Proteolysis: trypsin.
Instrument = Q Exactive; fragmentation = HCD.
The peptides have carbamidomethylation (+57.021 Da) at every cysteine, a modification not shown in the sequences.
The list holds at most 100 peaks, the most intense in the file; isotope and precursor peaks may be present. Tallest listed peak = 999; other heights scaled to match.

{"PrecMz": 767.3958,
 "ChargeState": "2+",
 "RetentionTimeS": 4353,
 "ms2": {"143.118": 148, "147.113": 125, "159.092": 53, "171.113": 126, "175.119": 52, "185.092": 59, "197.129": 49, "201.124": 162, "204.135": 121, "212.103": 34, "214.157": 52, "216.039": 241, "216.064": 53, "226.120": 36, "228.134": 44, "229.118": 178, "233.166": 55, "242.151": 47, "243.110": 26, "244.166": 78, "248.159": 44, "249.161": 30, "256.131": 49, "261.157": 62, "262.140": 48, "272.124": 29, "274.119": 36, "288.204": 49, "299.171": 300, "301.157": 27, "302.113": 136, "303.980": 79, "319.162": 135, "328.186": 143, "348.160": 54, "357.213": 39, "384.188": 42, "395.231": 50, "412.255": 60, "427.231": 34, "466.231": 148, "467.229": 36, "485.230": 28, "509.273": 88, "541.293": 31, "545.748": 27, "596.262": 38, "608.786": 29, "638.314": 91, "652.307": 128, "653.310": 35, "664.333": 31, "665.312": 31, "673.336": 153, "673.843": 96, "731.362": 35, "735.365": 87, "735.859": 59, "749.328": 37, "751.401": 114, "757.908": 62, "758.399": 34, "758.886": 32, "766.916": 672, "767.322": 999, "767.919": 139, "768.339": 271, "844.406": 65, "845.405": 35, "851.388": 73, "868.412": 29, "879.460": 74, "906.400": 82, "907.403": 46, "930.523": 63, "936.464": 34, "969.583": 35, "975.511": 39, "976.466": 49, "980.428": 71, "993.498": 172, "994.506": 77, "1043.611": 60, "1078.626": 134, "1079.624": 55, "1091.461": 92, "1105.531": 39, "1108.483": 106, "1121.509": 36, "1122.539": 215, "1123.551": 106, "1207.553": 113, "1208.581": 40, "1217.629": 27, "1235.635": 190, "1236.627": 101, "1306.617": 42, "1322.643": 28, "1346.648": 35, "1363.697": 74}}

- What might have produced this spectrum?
  AVQLENQLENFTK (high)

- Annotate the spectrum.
  147.113 (y1), 248.159 (y2), 395.231 (y3), 509.273 (y4), 638.314 (y5), 751.401 (y6), 879.460 (y7), 993.498 (y8), 1122.539 (y9), 1235.635 (y10), 1363.697 (y11), 171.113 (b2), 299.171 (b3), 412.255 (b4), 541.293 (b5), 975.511 (y8-H2O), 976.466 (y8-NH3), 1105.531 (y9-NH3), 1217.629 (y10-H2O), 1346.648 (y11-NH3), 673.336 (y11-H2O(2+)), 143.118 (a2), 758.399 (parent-H2O(2+)), 758.886 (parent-NH3(2+)), 673.843 (y11-H2O(2+) 13C), 994.506 (y8 13C), 1123.551 (y9 13C)

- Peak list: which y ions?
  y1, y2, y3, y4, y5, y6, y7, y8, y9, y10 and y11.

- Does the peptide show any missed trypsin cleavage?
  Zero.

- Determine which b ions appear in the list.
  b2, b3, b4 and b5.